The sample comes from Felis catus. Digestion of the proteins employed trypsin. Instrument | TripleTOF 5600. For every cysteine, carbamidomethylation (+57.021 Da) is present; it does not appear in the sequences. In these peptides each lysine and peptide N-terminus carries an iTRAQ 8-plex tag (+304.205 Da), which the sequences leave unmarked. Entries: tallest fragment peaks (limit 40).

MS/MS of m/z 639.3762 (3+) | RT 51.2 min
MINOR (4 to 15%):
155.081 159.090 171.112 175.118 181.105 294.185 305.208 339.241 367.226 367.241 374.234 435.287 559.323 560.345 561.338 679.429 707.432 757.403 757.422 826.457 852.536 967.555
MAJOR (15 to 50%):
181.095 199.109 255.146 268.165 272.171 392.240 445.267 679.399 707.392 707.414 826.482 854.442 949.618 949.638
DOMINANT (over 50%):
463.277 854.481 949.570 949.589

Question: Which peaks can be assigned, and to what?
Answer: 175.118 = y1, 272.171 = y2, 852.536 = y8, 949.589 = y9, 392.240 = b1, 463.277 = b2, 560.345 = b3, 707.414 = b4, 854.481 = b5, 967.555 = b6, 255.146 = y2-NH3, 445.267 = b2-H2O, 435.287 = a2, 826.482 = a5, 155.081 = internal PG, 171.112 = internal GL, 199.109 = internal PT, 268.165 = internal IPG

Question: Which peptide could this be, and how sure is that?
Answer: SAPFFIPTIPGLVPR
Confidence in the match: firm, 99%

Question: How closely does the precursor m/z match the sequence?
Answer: That is an error of -8.9 ppm, since the calculated m/z is 639.3819.

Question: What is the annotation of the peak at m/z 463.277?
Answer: What appears at m/z 463.277 is b2, namely the first 2 residues (SA), charge 1+.

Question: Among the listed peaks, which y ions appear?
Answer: y1, y2, y8 and y9.